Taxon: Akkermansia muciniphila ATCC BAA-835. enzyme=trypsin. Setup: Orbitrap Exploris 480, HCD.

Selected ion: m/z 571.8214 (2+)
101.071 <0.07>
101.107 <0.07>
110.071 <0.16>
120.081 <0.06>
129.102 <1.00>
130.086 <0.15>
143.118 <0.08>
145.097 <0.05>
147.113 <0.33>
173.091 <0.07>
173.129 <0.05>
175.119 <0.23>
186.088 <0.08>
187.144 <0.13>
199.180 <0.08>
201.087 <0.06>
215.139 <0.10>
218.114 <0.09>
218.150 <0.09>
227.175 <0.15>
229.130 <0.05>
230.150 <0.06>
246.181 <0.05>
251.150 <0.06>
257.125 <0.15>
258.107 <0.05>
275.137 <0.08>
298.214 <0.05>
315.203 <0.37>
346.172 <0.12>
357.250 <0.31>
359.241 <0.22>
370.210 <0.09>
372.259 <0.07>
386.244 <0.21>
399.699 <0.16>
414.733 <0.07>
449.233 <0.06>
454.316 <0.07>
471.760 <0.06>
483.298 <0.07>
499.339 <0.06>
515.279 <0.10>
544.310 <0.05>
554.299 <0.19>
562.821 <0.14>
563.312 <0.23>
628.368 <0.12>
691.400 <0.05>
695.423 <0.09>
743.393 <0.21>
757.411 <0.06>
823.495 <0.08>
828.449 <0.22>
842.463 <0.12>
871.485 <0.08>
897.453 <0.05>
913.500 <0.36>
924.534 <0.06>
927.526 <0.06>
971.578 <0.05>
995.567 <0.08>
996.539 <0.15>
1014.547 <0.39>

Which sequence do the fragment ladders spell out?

The neutral mass is 1141.628 Da for the 2+ precursor at m/z 571.8214.

y series (read from the C-terminus; start 19.018, water plus a proton):
y1 147.113: +128.095 = K
y2 218.150: +71.037 = A
y3 315.203: +97.053 = P
y4 386.244: +71.041 = A
y(n) 743.393: +357.149 = a gap, left open
y(n) 842.463: +99.070 = V
y(n) 913.500: +71.037 = A
y(n) 1014.547: +101.047 = T
MH+ - last y ion: 128.09 = K

b ladder, read from the N-terminal end, beginning with a proton (1.007):
b2 230.150: +229.143 = a mass that would fit K + T
b(n) 515.279: +285.129 = a mass that would fit E + R, or V + W
b(n) 628.368: +113.089 = L/I
b(n) 757.411: +129.043 = E
b(n) 828.449: +71.038 = A
b(n) 996.539: +168.090 = a mass that would fit A + P
Remainder from the last b ion to MH+ minus water: 128.09 = K

Joining the ladders at b 515.279 and y 743.393: 115.03 = D

KTAVDLEAPAK matches; calculated mass 1141.634 Da. Caveat: nothing in these steps tells L from I.

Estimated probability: 0.90
Peaks accounted for:
a1+ 101.107
y1-H2O+ 129.102
y1-NH3+ 130.086
internal TA-CO 145.097
y1+ 147.113
internal TA 173.091
internal EA 201.087
y2+ 218.150
b2+ 230.150
y3+ 315.203
y4+ 386.244
b5+ 515.279
precursor-H2O++ 562.821
precursor-NH3++ 563.312
b6+ 628.368
y7+ 743.393
b7+ 757.411
b8+ 828.449
y8+ 842.463
y9+ 913.500
b10+ 996.539
y10+ 1014.547